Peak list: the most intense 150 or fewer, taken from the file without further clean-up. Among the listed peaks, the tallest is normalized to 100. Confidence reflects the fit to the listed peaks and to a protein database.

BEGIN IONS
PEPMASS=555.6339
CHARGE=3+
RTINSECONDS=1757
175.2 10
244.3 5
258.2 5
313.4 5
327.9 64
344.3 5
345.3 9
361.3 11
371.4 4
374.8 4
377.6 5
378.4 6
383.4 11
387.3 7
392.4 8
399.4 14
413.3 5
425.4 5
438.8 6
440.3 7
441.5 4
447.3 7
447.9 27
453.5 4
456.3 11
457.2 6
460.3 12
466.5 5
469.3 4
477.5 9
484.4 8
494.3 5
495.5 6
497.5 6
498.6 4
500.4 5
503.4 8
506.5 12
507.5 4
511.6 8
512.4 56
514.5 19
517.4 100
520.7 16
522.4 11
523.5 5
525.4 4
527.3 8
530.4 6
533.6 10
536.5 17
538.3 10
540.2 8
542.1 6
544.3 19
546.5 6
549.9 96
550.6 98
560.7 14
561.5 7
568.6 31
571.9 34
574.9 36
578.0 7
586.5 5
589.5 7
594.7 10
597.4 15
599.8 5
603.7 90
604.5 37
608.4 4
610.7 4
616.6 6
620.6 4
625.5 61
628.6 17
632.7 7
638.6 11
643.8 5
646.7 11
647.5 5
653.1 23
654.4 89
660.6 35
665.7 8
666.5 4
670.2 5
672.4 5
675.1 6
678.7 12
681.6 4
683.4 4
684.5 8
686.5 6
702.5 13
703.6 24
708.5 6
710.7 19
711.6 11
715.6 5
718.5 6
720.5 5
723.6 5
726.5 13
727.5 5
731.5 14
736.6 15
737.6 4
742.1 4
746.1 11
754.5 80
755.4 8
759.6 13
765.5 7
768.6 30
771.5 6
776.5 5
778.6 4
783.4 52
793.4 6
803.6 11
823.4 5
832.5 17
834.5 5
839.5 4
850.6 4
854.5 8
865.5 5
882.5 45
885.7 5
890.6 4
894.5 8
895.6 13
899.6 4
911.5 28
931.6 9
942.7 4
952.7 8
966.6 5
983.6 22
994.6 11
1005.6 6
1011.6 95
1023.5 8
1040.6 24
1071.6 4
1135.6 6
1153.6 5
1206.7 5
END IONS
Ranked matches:
* RLEIIEQEHGVWR (0.70)
* RLEILEQEHGVWR (0.30)
What each peak is for the leading candidate:
175.2	y1
327.9	y5^2+
361.3	y2
392.4	y6^2+
399.4	b3
456.3	y7^2+
460.3	y3
494.3	b4-18
506.5	b8^2+
512.4	b4
517.4	y4
520.7	y8^2+
549.9	p-18^3+
574.9	b9^2+
597.4	a5
603.7	b10^2+
608.4	b5-17
625.5	b5
653.1	b11^2+
654.4	y5
746.1	b12^2+ or y12-18^2+
754.5	b6
755.4	b6 13C
783.4	y6
882.5	b7
894.5	y7-17
911.5	y7
1011.6	b8
1023.5	y8-17
1040.6	y8
1153.6	y9

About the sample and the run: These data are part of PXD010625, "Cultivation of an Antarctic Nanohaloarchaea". Proteolytic enzyme: trypsin. Tandem mass spectra were obtained on Orbitrap Fusion Lumos. Fragment masses are of low resolution, good to about 0.5 m/z.